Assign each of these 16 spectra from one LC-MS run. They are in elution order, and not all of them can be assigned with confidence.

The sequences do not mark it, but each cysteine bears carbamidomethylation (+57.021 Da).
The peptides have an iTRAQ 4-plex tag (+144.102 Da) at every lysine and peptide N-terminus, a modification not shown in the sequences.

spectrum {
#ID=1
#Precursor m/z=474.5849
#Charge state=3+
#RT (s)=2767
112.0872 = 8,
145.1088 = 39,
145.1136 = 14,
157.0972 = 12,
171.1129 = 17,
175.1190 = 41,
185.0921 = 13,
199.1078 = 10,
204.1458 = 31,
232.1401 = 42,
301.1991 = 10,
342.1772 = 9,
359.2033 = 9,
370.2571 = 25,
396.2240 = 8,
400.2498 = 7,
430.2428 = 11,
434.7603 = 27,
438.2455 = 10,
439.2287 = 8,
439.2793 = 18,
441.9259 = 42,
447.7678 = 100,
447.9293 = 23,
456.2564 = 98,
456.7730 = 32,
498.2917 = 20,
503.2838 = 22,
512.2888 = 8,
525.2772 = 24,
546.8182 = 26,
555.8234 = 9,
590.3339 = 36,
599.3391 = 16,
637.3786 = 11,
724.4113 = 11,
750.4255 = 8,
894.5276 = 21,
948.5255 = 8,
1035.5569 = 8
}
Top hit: SPTPKS[Phospho]PPSR (prob. 99%)
Modifications: phosphorylation on S6
Peak identities: 175.1190 = y1, 359.2033 = y3, 456.2564 = y4, 232.1401 = b1, 430.2428 = b3, 400.2498 = b5++, 342.1772 = y3-NH3, 438.2455 = y4-H2O, 439.2287 = y4-NH3, 525.2772 = y5-H3PO4, 894.5276 = y7-H3PO4, 447.7678 = y7-H3PO4++, 498.2917 = y8-H3PO4++, 546.8182 = y9-H3PO4++, 434.7603 = b6-H3PO4++, 204.1458 = a1, 301.1991 = a2, 441.9259 = precursor-H3PO4+++, 157.0972 = internal PS-CO, 171.1129 = internal PT-CO, 185.0921 = internal PS, 199.1078 = internal PT, 370.2571 = internal PK, 112.0872 = imm. R-NH3, 145.1088 = intact tag

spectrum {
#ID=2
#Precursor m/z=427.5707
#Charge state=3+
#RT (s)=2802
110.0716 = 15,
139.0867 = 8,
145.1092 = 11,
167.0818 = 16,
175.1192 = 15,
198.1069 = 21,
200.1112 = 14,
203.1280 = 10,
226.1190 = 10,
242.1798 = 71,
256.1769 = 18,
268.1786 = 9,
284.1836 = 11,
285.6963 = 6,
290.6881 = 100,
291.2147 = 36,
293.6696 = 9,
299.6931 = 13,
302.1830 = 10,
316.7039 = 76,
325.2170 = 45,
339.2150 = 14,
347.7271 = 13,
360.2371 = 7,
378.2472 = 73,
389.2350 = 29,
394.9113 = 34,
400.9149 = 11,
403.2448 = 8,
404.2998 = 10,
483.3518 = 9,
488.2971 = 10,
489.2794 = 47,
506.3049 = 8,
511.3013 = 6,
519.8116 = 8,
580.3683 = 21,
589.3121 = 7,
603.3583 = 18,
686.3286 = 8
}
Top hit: RPLS[Phospho]PQSK (prob. 99%)
Modifications: phosphorylation on S4
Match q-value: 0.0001
Peak identities: 291.2147 = y1, 378.2472 = y2, 506.3049 = y3, 603.3583 = y4, 302.1830 = y4++, 256.1769 = b3++, 360.2371 = y2-H2O, 488.2971 = y3-H2O, 489.2794 = y3-NH3, 293.6696 = y4-NH3++, 580.3683 = b4-H3PO4, 290.6881 = b4-H3PO4++, 339.2150 = b5-H3PO4++, 403.2448 = b6-H3PO4++, 483.3518 = a3, 394.9113 = precursor-H3PO4+++, 226.1190 = internal PQ, 145.1092 = intact tag

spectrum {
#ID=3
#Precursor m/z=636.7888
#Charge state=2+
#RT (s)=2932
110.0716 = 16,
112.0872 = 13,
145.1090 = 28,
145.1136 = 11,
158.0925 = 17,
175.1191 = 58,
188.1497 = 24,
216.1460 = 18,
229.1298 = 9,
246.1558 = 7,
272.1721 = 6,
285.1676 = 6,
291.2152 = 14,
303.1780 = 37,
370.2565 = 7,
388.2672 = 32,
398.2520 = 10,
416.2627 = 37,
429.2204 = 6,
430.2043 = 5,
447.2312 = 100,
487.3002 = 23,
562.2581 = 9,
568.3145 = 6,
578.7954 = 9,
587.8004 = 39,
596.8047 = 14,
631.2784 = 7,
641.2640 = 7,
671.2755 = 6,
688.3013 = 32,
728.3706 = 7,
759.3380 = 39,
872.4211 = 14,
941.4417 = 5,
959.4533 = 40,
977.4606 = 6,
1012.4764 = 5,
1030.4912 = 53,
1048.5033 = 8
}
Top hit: ASLAGS[Phospho]DGGSAR (prob. 99%)
Modifications: phosphorylation on S6
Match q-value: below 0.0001
Peak identities: 175.1191 = y1, 246.1558 = y2, 447.2312 = y5, 562.2581 = y6, 216.1460 = b1, 303.1780 = b2, 416.2627 = b3, 487.3002 = b4, 158.0925 = y1-NH3, 229.1298 = y2-NH3, 429.2204 = y5-H2O, 430.2043 = y5-NH3, 631.2784 = y7-H3PO4, 688.3013 = y8-H3PO4, 759.3380 = y9-H3PO4, 872.4211 = y10-H3PO4, 959.4533 = y11-H3PO4, 285.1676 = b2-H2O, 398.2520 = b3-H2O, 728.3706 = b7-H3PO4, 188.1497 = a1, 388.2672 = a3, 587.8004 = precursor-H3PO4++, 112.0872 = imm. R-NH3, 145.1090 = intact tag

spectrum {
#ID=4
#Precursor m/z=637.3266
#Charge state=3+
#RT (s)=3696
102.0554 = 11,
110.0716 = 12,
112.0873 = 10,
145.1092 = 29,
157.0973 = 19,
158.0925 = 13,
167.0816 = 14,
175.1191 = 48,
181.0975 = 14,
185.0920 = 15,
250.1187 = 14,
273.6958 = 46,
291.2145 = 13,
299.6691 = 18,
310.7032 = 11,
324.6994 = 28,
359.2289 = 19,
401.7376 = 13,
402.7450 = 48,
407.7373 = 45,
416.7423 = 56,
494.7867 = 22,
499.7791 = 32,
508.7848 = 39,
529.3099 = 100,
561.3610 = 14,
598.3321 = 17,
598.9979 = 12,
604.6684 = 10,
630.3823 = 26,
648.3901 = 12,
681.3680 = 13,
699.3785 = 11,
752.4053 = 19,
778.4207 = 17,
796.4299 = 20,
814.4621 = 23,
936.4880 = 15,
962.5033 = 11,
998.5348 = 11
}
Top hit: SGKSPSPSPTS[Phospho]PGSLR (prob. 98%)
Modifications: phosphorylation on S11
Peak identities: 175.1191 = y1, 529.3099 = y5, 561.3610 = b3, 648.3901 = b4, 324.6994 = b4++, 416.7423 = b6++, 508.7848 = b8++, 158.0925 = y1-NH3, 598.3321 = y6-H3PO4, 299.6691 = y6-H3PO4++, 699.3785 = y7-H3PO4, 796.4299 = y8-H3PO4, 630.3823 = b4-H2O, 814.4621 = b6-H2O, 407.7373 = b6-H2O++, 499.7791 = b8-H2O++, 604.6684 = precursor-H3PO4+++, 157.0973 = internal SP-CO, 167.0816 = internal SP-H2O, 185.0920 = internal SP, 112.0873 = imm. R-NH3, 145.1092 = intact tag

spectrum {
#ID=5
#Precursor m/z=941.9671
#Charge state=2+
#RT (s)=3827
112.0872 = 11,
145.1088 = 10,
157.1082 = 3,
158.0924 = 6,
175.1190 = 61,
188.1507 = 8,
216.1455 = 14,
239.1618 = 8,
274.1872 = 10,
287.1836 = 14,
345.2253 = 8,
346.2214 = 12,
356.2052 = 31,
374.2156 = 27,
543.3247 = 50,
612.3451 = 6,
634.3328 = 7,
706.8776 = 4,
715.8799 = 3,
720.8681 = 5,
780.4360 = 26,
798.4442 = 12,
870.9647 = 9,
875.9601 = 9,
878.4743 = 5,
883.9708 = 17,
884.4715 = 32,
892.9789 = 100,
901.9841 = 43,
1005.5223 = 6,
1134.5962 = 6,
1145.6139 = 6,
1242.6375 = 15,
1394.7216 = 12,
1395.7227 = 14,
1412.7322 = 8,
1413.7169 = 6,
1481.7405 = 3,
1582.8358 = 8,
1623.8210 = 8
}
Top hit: AASPYSQRPAS[Phospho]PTAVR (prob. 99%)
Modifications: phosphorylation on S11
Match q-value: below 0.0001
Peak identities: 175.1190 = y1, 274.1872 = y2, 345.2253 = y3, 543.3247 = y5, 216.1455 = b1, 287.1836 = b2, 374.2156 = b3, 634.3328 = b5, 1005.5223 = b8, 157.1082 = y1-H2O, 158.0924 = y1-NH3, 612.3451 = y6-H3PO4, 780.4360 = y8-H3PO4, 356.2052 = b3-H2O, 1242.6375 = b11-H3PO4, 720.8681 = b13-H3PO4++, 188.1507 = a1, 346.2214 = a3, 892.9789 = precursor-H3PO4++, 112.0872 = imm. R-NH3, 145.1088 = intact tag

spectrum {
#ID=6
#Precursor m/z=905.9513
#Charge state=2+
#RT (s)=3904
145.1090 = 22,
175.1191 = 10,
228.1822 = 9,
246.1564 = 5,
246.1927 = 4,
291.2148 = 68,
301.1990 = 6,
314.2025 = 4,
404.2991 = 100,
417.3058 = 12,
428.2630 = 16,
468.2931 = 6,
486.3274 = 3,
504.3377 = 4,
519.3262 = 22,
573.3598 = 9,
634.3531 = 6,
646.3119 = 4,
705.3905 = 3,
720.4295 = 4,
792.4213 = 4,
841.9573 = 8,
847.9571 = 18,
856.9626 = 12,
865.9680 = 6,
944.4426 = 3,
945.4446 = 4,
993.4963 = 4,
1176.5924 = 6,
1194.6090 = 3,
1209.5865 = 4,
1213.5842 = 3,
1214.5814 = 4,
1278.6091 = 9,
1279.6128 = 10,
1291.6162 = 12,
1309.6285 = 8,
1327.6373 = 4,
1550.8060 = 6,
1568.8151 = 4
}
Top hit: KSS[Phospho]FSNSADDIK (prob. 95%)
Modifications: phosphorylation on S3
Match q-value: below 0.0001
Peak identities: 291.2148 = y1, 404.2991 = y2, 519.3262 = y3, 634.3531 = y4, 705.3905 = y5, 792.4213 = y6, 993.4963 = y8, 417.3058 = b1, 504.3377 = b2, 1209.5865 = y10-H3PO4, 486.3274 = b2-H2O, 573.3598 = b3-H3PO4, 720.4295 = b4-H3PO4, 1194.6090 = b9-H3PO4, 1309.6285 = b10-H3PO4, 856.9626 = precursor-H3PO4++, 145.1090 = intact tag

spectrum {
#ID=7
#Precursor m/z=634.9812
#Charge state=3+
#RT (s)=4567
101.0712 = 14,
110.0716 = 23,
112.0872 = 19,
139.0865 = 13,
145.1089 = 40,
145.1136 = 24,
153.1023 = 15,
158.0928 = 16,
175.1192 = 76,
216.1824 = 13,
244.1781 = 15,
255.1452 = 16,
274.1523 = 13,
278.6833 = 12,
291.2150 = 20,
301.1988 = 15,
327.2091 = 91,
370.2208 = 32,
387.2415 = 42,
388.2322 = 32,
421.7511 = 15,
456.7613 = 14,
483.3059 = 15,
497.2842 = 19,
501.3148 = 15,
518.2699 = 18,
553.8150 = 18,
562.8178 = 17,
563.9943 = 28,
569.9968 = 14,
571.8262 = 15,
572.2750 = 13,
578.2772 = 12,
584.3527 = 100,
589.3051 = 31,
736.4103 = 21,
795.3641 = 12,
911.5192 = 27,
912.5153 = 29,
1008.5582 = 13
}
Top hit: VGSLT[Phospho]PPSS[Phospho]PKTQR (prob. 80%); else VGSLTPPS[Phospho]S[Phospho]PKTQR (prob. 10%)
The fragments leave the site open.
Peak identities (first sequence): 175.1192 = y1, 387.2415 = y5++, 244.1781 = b1, 301.1988 = b2, 388.2322 = b3, 501.3148 = b4, 158.0928 = y1-NH3, 421.7511 = y6-H3PO4++, 370.2208 = b3-H2O, 483.3059 = b4-H2O, 584.3527 = b5-H3PO4, 216.1824 = a1, 101.0712 = imm. Q, 112.0872 = imm. R-NH3, 145.1089 = intact tag

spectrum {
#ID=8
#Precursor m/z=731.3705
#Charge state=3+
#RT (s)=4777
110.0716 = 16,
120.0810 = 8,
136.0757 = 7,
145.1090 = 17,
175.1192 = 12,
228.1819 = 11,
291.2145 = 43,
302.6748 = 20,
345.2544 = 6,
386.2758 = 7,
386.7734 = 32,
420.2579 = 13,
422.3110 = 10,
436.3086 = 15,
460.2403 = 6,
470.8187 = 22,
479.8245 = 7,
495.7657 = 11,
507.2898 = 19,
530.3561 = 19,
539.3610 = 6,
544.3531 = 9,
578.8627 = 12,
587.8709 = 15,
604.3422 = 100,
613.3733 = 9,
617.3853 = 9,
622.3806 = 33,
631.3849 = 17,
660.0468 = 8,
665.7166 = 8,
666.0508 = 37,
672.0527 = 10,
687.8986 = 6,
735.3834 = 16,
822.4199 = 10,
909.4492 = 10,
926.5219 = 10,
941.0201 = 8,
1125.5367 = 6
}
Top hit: KKT[Phospho]VSFS[Phospho]SMPSEK (prob. 65%); else KKT[Phospho]VS[Phospho]FSSMPSEK (prob. 25%); else KKT[Phospho]VSFSS[Phospho]MPSEK (prob. 10%)
The fragments leave the site open.
Peak identities (first sequence): 291.2145 = y1, 420.2579 = y2, 507.2898 = y3, 604.3422 = y4, 302.6748 = y4++, 735.3834 = y5, 822.4199 = y6, 345.2544 = b2++, 1125.5367 = y9-H3PO4, 386.7734 = b3-H3PO4++, 436.3086 = b4-H3PO4++, 479.8245 = b5-H3PO4++, 120.0810 = imm. F, 145.1090 = intact tag

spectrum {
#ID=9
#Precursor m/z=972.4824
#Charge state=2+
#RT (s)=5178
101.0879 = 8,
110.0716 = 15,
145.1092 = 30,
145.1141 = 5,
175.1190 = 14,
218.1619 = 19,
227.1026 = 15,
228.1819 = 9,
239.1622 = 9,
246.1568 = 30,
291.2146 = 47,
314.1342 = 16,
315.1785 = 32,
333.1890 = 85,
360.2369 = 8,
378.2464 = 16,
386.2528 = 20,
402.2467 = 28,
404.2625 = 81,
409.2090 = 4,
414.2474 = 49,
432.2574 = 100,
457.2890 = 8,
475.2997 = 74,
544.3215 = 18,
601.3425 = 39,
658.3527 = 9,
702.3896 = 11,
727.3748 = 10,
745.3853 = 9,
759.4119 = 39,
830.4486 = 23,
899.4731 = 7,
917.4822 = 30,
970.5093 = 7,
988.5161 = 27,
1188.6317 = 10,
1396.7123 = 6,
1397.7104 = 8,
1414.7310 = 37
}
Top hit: TSVPESIASAGTGS[Phospho]PSK (prob. 99%)
Modifications: phosphorylation on S14
Peak identities: 291.2146 = y1, 378.2464 = y2, 475.2997 = y3, 246.1568 = b1, 333.1890 = b2, 432.2574 = b3, 658.3527 = b5, 745.3853 = b6, 360.2369 = y2-H2O, 457.2890 = y3-H2O, 544.3215 = y4-H3PO4, 601.3425 = y5-H3PO4, 702.3896 = y6-H3PO4, 759.4119 = y7-H3PO4, 830.4486 = y8-H3PO4, 917.4822 = y9-H3PO4, 988.5161 = y10-H3PO4, 1188.6317 = y12-H3PO4, 1414.7310 = y14-H3PO4, 315.1785 = b2-H2O, 414.2474 = b3-H2O, 727.3748 = b6-H2O, 218.1619 = a1, 404.2625 = a3, 227.1026 = internal PE, 314.1342 = internal PES, 145.1092 = intact tag

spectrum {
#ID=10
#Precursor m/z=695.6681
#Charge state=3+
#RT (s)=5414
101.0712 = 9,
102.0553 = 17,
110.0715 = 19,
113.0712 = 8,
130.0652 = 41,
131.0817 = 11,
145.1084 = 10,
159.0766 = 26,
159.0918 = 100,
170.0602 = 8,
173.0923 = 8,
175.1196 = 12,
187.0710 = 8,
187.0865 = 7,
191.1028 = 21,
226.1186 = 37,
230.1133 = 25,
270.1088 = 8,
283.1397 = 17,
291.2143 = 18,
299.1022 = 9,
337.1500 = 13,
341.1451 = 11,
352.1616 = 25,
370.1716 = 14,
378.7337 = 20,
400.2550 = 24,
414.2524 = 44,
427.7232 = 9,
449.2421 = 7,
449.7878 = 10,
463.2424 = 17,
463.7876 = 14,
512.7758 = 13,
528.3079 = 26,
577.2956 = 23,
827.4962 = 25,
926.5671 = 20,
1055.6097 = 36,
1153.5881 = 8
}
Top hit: KVS[Phospho]NGAVEPQGSWEGTA (prob. 90%)
Modifications: phosphorylation on S3
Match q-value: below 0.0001
Peak identities: 191.1028 = y2, 427.7232 = b5++, 463.2424 = b6++, 512.7758 = b7++, 1153.5881 = b8, 577.2956 = b8++, 173.0923 = y2-H2O, 230.1133 = y3-H2O, 378.7337 = b5-H3PO4++, 827.4962 = b6-H3PO4, 414.2524 = b6-H3PO4++, 926.5671 = b7-H3PO4, 463.7876 = b7-H3PO4++, 1055.6097 = b8-H3PO4, 528.3079 = b8-H3PO4++, 131.0817 = internal GT-CO, 159.0766 = internal GT, 187.0710 = internal EG, 226.1186 = internal PQ, 283.1397 = internal PQG, 370.1716 = internal PQGS, 101.0712 = imm. Q, 102.0553 = imm. E, 159.0918 = imm. W, 145.1084 = intact tag

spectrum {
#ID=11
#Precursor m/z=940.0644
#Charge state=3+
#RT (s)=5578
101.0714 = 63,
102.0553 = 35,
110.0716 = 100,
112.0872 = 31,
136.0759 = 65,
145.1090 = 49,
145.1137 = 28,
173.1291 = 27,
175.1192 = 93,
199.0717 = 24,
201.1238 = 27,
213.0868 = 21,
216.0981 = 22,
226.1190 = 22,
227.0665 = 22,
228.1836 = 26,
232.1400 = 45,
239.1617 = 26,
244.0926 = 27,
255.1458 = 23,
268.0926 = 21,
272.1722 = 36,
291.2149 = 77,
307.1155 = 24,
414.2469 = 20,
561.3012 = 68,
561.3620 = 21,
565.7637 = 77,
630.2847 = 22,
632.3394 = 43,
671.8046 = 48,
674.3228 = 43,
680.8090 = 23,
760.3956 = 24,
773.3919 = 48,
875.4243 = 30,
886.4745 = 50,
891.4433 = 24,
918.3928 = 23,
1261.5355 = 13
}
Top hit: NRAEAAEEDETVEVDVS[Phospho]DEEMAR (prob. 90%)
Modifications: phosphorylation on S17
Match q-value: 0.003
Peak identities: 175.1192 = y1, 565.7637 = b9++, 630.2847 = b10++, 680.8090 = b11++, 918.3928 = y8-H3PO4, 1261.5355 = y11-H3PO4, 671.8046 = b11-H2O++, 102.0553 = imm. E, 112.0872 = imm. R-NH3, 145.1090 = intact tag

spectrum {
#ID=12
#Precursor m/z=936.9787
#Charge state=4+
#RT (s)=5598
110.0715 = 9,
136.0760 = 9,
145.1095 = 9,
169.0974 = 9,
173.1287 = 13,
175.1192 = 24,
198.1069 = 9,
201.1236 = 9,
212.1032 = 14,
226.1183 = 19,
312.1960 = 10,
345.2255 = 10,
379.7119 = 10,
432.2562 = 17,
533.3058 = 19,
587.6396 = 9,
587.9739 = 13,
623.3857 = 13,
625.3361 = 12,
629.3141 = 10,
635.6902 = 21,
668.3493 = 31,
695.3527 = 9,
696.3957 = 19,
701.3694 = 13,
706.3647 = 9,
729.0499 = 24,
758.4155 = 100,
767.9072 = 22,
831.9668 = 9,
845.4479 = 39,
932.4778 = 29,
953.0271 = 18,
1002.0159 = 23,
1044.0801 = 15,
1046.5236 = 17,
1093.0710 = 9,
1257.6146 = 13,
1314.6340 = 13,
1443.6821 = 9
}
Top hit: RPRS[Phospho]PGSNSKVPEIEVTVEGPNNSSPQTSAVR (prob. 98%)
Modifications: phosphorylation on S4
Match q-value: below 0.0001
Peak identities: 175.1192 = y1, 345.2255 = y3, 432.2562 = y4, 533.3058 = y5, 758.4155 = y7, 379.7119 = y7++, 845.4479 = y8, 932.4778 = y9, 1046.5236 = y10, 1257.6146 = y12, 629.3141 = y12++, 1314.6340 = y13, 1443.6821 = y14, 767.9072 = b11++, 587.6396 = b13+++, 625.3361 = b14+++, 1002.0159 = b15++, 668.3493 = b15+++, 701.3694 = b16+++, 623.3857 = b4-H3PO4, 312.1960 = b4-H3PO4++, 831.9668 = b13-H3PO4++, 953.0271 = b15-H3PO4++, 1093.0710 = b17-H2O++, 173.1287 = internal VT-CO, 201.1236 = internal VT, 212.1032 = internal PN, 226.1183 = internal PQ, 145.1095 = intact tag, 587.9739 = b13+++ 13C

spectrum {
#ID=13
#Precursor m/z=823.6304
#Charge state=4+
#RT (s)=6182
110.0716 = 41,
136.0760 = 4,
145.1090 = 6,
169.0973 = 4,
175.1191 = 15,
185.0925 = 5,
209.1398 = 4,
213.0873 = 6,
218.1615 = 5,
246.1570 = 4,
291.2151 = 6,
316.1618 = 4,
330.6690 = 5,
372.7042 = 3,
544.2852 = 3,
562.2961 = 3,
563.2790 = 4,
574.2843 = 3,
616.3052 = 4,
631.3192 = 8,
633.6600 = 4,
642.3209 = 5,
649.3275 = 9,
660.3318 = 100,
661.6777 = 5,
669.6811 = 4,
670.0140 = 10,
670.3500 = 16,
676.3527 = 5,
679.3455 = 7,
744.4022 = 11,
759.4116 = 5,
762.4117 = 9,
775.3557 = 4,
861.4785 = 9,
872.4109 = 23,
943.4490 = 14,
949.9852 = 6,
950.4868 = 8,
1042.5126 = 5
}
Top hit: TTNTSLVTS[Phospho]FHKS[Phospho]MEHVAPDPTGTER (prob. 45%); else TTNTSLVT[Phospho]SFHKS[Phospho]MEHVAPDPTGTER (prob. 25%); else TTNTSLVT[Phospho]S[Phospho]FHKSMEHVAPDPTGTER (prob. 20%)
The fragments leave the site open.
Peak identities (first sequence): 175.1191 = y1, 563.2790 = y5, 660.3318 = y6, 330.6690 = y6++, 775.3557 = y7, 872.4109 = y8, 943.4490 = y9, 1042.5126 = y10, 246.1570 = b1, 562.2961 = b4, 649.3275 = b5, 762.4117 = b6, 861.4785 = b7, 642.3209 = y6-H2O, 544.2852 = b4-H2O, 631.3192 = b5-H2O, 744.4022 = b6-H2O, 218.1615 = a1, 169.0973 = internal AP, 185.0925 = internal PD-CO, 213.0873 = internal PD, 110.0716 = imm. H, 145.1090 = intact tag

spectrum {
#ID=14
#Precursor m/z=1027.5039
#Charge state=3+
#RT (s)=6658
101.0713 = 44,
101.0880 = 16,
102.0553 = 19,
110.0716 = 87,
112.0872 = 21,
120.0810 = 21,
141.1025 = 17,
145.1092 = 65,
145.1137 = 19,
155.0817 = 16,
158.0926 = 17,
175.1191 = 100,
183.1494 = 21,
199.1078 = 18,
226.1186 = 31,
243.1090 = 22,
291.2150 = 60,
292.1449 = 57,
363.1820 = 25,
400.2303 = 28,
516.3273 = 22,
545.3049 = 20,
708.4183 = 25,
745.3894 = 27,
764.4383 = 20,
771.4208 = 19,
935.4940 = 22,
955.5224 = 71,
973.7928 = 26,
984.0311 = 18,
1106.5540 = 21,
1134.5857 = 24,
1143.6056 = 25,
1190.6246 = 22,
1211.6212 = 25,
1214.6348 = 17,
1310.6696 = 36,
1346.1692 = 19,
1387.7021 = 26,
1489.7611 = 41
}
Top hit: M[Oxidation]APTPIPTRS[Phospho]PSDSSTASTPIAEQIER (prob. 60%); else M[Oxidation]APTPIPTRSPS[Phospho]DSSTASTPIAEQIER (prob. 15%); else M[Oxidation]APTPIPT[Phospho]RSPSDSSTASTPIAEQIER (prob. 10%)
The fragments leave the site open.
Peak identities (first sequence): 175.1191 = y1, 545.3049 = y4, 745.3894 = y6, 955.5224 = y8, 1143.6056 = y10, 1214.6348 = y11, 1489.7611 = y14, 292.1449 = b1, 363.1820 = b2, 771.4208 = b6, 158.0926 = y1-NH3, 1106.5540 = y21-H3PO4++, 1211.6212 = y23-H3PO4++, 1310.6696 = y25-H3PO4++, 199.1078 = internal PT, 101.0713 = imm. Q, 102.0553 = imm. E, 112.0872 = imm. R-NH3, 145.1092 = intact tag

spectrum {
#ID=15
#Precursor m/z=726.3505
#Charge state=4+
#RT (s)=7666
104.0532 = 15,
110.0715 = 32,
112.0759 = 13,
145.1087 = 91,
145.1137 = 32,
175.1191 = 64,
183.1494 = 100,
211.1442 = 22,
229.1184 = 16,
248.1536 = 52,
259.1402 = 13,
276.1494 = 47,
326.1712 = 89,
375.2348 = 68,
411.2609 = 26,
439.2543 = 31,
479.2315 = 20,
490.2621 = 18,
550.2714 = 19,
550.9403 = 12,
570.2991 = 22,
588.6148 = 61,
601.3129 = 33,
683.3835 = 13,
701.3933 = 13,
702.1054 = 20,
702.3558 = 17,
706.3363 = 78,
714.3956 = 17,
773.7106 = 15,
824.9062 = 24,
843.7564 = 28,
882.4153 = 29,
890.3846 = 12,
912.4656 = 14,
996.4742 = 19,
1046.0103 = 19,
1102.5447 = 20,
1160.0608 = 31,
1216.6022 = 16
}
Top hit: MPIDLVIDDREGGSKS[Phospho]DSEDVTR (prob. 75%); else MPIDLVIDDREGGS[Phospho]KSDSEDVTR (prob. 20%)
The fragments leave the site open.
Peak identities (first sequence): 175.1191 = y1, 375.2348 = y3, 490.2621 = y4, 706.3363 = y6, 276.1494 = b1, 601.3129 = b4, 714.3956 = b5, 259.1402 = y2-NH3, 890.3846 = y8-H3PO4, 824.9062 = y14-H3PO4++, 882.4153 = y15-H3PO4++, 996.4742 = y17-H3PO4++, 1046.0103 = y18-H3PO4++, 1102.5447 = y19-H3PO4++, 1160.0608 = y20-H3PO4++, 1216.6022 = y21-H3PO4++, 248.1536 = a1, 183.1494 = internal PI-CO, 211.1442 = internal PI, 229.1184 = internal ID, 326.1712 = internal PID, 439.2543 = internal PIDL, 104.0532 = imm. M, 145.1087 = intact tag

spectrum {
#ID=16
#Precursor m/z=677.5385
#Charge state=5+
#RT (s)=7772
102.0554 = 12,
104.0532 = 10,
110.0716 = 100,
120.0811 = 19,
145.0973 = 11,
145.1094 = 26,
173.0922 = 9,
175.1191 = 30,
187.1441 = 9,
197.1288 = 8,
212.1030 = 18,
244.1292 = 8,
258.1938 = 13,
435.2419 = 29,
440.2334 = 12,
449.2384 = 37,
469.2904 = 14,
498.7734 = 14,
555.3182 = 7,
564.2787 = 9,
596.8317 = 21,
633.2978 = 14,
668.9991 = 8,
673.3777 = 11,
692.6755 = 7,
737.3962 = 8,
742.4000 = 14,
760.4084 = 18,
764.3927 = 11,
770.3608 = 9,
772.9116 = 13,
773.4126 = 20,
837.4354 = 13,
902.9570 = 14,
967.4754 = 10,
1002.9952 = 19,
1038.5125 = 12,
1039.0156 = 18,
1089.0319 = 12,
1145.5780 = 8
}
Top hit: LPNFGSHVLTAAEMEAFKQRHS[Phospho]YPER (prob. 99%)
Modifications: phosphorylation on S22
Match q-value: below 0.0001
Peak identities: 175.1191 = y1, 564.2787 = y4, 258.1938 = b1, 469.2904 = b3, 673.3777 = b5, 760.4084 = b6, 449.2384 = b7++, 498.7734 = b8++, 555.3182 = b9++, 633.2978 = y5-H3PO4, 770.3608 = y6-H3PO4, 737.3962 = y10-H3PO4++, 772.9116 = y11-H3PO4++, 837.4354 = y12-H3PO4++, 902.9570 = y13-H3PO4++, 967.4754 = y14-H3PO4++, 1002.9952 = y15-H3PO4++, 1038.5125 = y16-H3PO4++, 1089.0319 = y17-H3PO4++, 1145.5780 = y18-H3PO4++, 742.4000 = b6-H2O, 440.2334 = b7-H2O++, 596.8317 = b10-H2O++, 145.0973 = internal TA-CO, 173.0922 = internal TA, 212.1030 = internal PN, 244.1292 = internal TAA, 102.0554 = imm. E, 104.0532 = imm. M, 110.0716 = imm. H, 120.0811 = imm. F, 145.1094 = intact tag, 773.4126 = y11-H3PO4++ 13C, 1039.0156 = y16-H3PO4++ 13C

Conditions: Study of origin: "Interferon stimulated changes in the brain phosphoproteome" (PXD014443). Organism(s): Mus musculus. Urea/thiourea lysis, reduction/alkylation, trypsin digestion, 4-plex iTRAQ labelling, phosphopeptide enrichment into single, multi and non-phosphorylated pools, offline HILIC fractionation (10 fractions), DDA on Q Exactive Plus. The proteins underwent trypsin digestion.